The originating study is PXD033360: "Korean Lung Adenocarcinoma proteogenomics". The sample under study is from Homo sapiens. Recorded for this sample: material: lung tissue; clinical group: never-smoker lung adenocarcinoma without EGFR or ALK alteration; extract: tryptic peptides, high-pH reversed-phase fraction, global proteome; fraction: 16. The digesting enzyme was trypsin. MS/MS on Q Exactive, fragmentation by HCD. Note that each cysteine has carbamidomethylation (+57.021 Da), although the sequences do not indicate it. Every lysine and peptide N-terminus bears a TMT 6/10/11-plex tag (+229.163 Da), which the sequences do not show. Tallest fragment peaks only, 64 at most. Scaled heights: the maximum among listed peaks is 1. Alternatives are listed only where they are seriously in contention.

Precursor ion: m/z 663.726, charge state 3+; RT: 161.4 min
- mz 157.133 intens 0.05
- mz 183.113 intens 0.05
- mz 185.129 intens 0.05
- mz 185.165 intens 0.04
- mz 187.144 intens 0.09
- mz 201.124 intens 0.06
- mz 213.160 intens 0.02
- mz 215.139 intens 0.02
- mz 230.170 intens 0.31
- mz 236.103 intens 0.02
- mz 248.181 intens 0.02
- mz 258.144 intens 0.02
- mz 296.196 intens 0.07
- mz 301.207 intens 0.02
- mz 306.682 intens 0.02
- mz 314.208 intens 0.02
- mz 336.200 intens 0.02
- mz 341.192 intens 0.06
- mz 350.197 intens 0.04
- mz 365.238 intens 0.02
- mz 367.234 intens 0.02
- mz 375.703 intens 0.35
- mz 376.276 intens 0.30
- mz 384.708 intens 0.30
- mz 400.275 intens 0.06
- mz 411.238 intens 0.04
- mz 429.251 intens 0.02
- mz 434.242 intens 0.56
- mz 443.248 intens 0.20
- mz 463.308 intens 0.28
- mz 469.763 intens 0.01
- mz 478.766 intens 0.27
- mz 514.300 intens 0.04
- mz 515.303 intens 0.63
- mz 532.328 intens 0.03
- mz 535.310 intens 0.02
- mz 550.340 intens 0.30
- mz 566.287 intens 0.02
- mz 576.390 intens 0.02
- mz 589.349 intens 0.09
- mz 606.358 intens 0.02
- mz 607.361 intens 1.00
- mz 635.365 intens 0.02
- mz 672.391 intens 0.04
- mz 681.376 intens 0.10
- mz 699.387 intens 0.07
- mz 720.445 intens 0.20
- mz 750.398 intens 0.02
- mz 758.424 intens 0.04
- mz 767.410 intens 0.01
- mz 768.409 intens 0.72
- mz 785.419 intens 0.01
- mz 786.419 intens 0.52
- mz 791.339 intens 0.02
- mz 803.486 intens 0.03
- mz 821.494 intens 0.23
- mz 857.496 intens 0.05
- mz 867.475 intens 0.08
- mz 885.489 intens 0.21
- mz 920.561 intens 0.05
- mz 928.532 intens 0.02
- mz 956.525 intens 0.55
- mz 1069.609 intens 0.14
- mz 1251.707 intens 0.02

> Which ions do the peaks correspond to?
m/z 376.28: y1 +K
m/z 463.31: y2 +S
m/z 550.34: y3 +S
m/z 607.36: y4 +G
m/z 720.45: y5 +L
m/z 821.49: y6 +T
m/z 920.56: y7 +V
m/z 301.21: b1 +A
m/z 400.28: b2 +V
m/z 515.30: b3 +D
m/z 699.39: b5 +PS
m/z 786.42: b6 +S
m/z 885.49: b7 +V
m/z 956.53: b8 +A
m/z 1069.61: b9 +L
m/z 532.33: y3-18
m/z 589.35: y4-18
m/z 803.49: y6-18
m/z 681.38: b5-18
m/z 768.41: b6-18
m/z 867.48: b7-18
m/z 1251.71: b11-18
m/z 758.42: a6
m/z 857.50: a7
m/z 928.53: a8
m/z 157.13: int. AL-28
m/z 183.11: int. VT-18
m/z 185.13: int. AL
m/z 185.17: int. LV-28
m/z 187.14: int. TL-28
m/z 201.12: int. VT
m/z 213.16: int. LV
m/z 215.14: int. TL
m/z 258.14: int. SVA
m/z 296.20: int. LVT-18
m/z 314.21: int. LVT
m/z 230.17: intact tag

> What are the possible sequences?
AVDPSSVALVTLGSSK, probability 99%

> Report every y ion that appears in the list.
y1, y2, y3, y4, y5, y6 and y7.